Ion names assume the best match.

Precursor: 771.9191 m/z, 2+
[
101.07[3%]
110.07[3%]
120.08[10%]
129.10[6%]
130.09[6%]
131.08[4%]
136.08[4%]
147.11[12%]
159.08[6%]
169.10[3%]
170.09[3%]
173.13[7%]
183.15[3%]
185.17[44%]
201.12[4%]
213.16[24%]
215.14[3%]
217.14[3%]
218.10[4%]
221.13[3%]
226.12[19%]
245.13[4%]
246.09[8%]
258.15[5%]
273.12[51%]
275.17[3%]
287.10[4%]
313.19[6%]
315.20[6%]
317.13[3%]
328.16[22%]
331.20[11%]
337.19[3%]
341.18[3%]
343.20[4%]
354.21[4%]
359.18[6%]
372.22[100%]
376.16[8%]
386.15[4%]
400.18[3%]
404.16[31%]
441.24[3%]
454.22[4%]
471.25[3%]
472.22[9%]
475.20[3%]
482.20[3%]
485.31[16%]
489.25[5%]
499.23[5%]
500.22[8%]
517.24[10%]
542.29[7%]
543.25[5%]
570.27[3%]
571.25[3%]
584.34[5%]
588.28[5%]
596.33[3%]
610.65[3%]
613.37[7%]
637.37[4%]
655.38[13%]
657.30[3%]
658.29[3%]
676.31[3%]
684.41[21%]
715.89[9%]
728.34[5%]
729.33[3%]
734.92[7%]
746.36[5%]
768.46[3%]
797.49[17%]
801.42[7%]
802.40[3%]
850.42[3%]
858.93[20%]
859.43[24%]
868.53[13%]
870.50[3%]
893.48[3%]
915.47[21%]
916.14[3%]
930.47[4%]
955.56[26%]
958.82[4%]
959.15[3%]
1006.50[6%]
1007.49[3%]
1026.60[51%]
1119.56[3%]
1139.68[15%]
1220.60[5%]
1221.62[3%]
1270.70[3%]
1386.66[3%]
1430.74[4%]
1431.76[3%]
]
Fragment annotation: 101.07 [Imm-Q]; 129.10 [y1-18]; 130.09 [y1-17]; 131.08 [a2]; 147.11 [y1]; 159.08 [b2]; 218.10 [int NM-28]; 226.12 [int PQ]; 245.13 [a3]; 246.09 [int NM]; 258.15 [y2-17]; 273.12 [b3]; 275.17 [y2]; 313.19 [int LAQ]; 317.13 [int ANM]; 343.20 [int IASA]; 354.21 [y3-18]; 359.18 [int NMI]; 372.22 [y3]; 376.16 [a4]; 386.15 [b4-18]; 404.16 [b4]; 485.31 [y4]; 489.25 [a5]; 499.23 [b5-18]; 500.22 [b5-17]; 517.24 [b5]; 570.27 [b6-18]; 571.25 [b6-17]; 588.28 [b6]; 613.37 [y5]; 657.30 [b7-18]; 658.29 [b7-17]; 684.41 [y6]; 728.34 [b8-18]; 729.33 [b8-17]; 746.36 [b8]; 797.49 [y7]; 859.43 [b9]; 868.53 [y8]; 930.47 [b10]; 955.56 [y9]; 1026.60 [y10]; 1139.68 [y11]
Top hit: SANMIASALAQIPQK
Chance of being right: 0.99
Mods: none
Chemical formula: C66H115N19O21S
Theoretical neutral mass: 1541.8236 Da
Precursor error: +0.1 ppm
Observed mass: 1541.824 Da

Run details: Sampled organism(s): Homo sapiens. Sample conditions: method: Q Exactive, LC-MS/MS. Frag. method: HCD.